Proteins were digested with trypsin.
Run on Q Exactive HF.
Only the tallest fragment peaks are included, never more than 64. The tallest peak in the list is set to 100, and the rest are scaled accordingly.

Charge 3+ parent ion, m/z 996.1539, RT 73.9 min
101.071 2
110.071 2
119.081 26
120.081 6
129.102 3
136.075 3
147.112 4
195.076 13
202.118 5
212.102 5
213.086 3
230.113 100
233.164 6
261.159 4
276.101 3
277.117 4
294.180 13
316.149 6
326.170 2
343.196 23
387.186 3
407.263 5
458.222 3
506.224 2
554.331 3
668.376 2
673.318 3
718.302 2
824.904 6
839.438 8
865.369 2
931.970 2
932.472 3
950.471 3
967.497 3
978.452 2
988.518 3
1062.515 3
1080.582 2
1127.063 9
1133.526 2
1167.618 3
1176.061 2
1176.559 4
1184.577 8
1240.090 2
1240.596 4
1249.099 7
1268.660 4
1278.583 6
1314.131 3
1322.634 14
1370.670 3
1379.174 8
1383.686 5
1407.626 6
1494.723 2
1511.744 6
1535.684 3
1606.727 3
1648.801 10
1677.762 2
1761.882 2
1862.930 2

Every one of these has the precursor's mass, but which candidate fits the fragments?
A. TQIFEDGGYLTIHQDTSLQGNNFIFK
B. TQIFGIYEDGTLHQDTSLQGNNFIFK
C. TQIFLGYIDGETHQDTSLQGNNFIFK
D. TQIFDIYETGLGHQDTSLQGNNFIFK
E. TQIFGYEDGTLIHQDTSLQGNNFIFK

A; TQIFEDGGYLTIHQDTSLQGNNFIFK.

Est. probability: 99%
Fragment ions: immonium Q 101.071, immonium H 110.071, immonium F 120.081, y_1-H2O 129.102, immonium Y 136.075, y_1 147.112, a_2 202.118, b_2-H2O 212.102, b_2-NH3 213.086, b_2 230.113, internal IF-CO 233.164, internal IF 261.159, internal FE 277.117, y_2 294.180, b_3-NH3 326.170, b_3 343.196, y_3 407.263, y_4 554.331, y_5 668.376, y_14(2+) 824.904, y_7 839.438, y_16(2+) 931.970, y_16(2+) M+1 932.472, y_8-NH3 950.471, y_8 967.497, y_17(2+) 988.518, y_9 1080.582, y_20(2+) 1127.063, y_10 1167.618, y_21-NH3(2+) 1176.061, y_21-NH3(2+) M+1 1176.559, y_21(2+) 1184.577, y_22-H2O(2+) 1240.090, y_22-NH3(2+) 1240.596, y_22(2+) 1249.099, y_11 1268.660, y_23-NH3(2+) 1314.131, y_23(2+) 1322.634, y_24-NH3(2+) 1370.670, y_24(2+) 1379.174, y_12 1383.686, y_13-NH3 1494.723, y_13 1511.744, y_14 1648.801, y_15 1761.882, y_16 1862.930